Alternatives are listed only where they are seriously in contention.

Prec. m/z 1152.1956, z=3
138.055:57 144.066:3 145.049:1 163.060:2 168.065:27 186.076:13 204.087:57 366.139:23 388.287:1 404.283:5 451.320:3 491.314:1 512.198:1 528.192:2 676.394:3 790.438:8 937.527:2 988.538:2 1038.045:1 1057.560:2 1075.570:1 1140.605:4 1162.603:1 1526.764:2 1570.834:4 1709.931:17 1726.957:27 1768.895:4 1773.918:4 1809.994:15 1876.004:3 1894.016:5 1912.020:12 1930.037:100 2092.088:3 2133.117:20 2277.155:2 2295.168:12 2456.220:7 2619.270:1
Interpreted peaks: y1 (451.320) | y6 (937.527) | b1 (404.283) | b2 (491.314) | b4 (676.394) | b5 (790.438) | b7 (988.538) | b8 (1075.570) | b9 (1162.603) | b8-H2O (1057.560) | HexNAc fragment oxonium (138.055) | HexNAc fragment oxonium (144.066) | HexNAc-2H2O oxonium (168.065) | HexNAc-H2O oxonium (186.076) | HexNAc oxonium (204.087) | HexHexNAc oxonium (366.139) | HexHexNAcFuc oxonium (512.198) | Hex2HexNAc oxonium (528.192) | Y0 (1726.957) | Y1 (1930.037) | Y2 (2133.117) | Y3 (2295.168) | Y5 (2619.270)
Candidate sequences:
1) [+304.2071]-VSGQNPTSSN[+1727.6130]K[+304.2071], 0.90
Formula: C126[13C]14H234N20[15N]4O74
Monoisotopic mass: 3453.5636 Da
Cleavages seen: 8 of 10
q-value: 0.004
From protein: Thy-1 membrane glycoprotein (Thy1, P01830)
Position in protein: 108-118
Taxon: Rattus norvegicus
Measured neutral mass: 3453.565 Da
Order not fixed by the main ion series: G3-Q4, P6-T7

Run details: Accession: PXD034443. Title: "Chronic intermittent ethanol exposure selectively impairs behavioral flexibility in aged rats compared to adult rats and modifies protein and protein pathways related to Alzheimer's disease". The biological material was derived from Rattus norvegicus. Recorded for this sample: material: hippocampus; time: young adult (8 weeks old at start); tmt mix: ethanol gavage and water gavage rats; fraction: 1. For digestion, trypsin was used. Spectra were acquired on Q Exactive HF.